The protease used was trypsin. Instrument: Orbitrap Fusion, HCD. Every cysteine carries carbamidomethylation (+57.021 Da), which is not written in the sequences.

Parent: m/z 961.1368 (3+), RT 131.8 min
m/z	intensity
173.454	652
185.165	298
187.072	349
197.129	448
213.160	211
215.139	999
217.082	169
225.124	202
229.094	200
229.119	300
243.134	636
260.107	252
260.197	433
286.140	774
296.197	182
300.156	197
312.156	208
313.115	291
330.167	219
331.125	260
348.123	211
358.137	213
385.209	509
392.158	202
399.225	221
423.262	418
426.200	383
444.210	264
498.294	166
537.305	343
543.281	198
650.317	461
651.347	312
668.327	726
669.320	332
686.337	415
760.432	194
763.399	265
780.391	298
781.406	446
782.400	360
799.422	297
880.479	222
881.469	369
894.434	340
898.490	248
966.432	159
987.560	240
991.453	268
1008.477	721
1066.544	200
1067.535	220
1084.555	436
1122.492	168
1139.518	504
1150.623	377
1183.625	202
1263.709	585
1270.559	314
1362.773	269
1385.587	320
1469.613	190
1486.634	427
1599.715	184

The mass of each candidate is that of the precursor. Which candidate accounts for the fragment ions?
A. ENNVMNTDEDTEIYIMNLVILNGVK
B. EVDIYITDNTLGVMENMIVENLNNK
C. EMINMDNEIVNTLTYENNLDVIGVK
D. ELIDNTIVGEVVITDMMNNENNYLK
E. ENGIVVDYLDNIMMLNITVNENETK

ELIDNTIVGEVVITDMMNNENNYLK, candidate D. Matched b and y ions: 1 for A, 1 for B, 0 for C, 18 for D and 0 for E.

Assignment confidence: very strong
Fragment assignments:
215.139	a2
286.140	internal VGE
668.327	b6-H2O
1008.477	y8
243.134	b2
385.209	internal VGEV
1139.518	y9
781.406	b7-H2O
1084.555	b10
260.197	y2
1486.634	y12
423.262	y3
686.337	b6
881.469	b8-NH3
782.400	b7-NH3
187.072	internal GE
537.305	y4
894.434	y7
1385.587	y11
1270.559	y10
651.347	y5
229.119	internal ID
780.391	y6
185.165	internal IV-CO
799.422	b7
313.115	internal DNT-H2O
991.453	y8-NH3
444.210	internal IDNT
331.125	internal DNT
898.490	b8
880.479	b8-H2O
399.225	internal IVGE
1067.535	b10-NH3
330.167	internal ITD
358.137	internal NNE
213.160	internal IV
348.123	internal TDM
312.156	internal ITD-H2O
1183.625	b11
225.124	b2-H2O
392.158	internal NNY
1066.544	b10-H2O
229.094	internal NN
1469.613	y12-NH3
1599.715	y13
217.082	internal TD
1122.492	y9-NH3
Further peaks fit a co-eluting peptide: MQADLVLYNIGQLVTSR, charge 2, m/z 961.02; its peaks: b2 260.107, y7 760.432, y9 987.560, y10 1150.623, y11 1263.709, y12 1362.773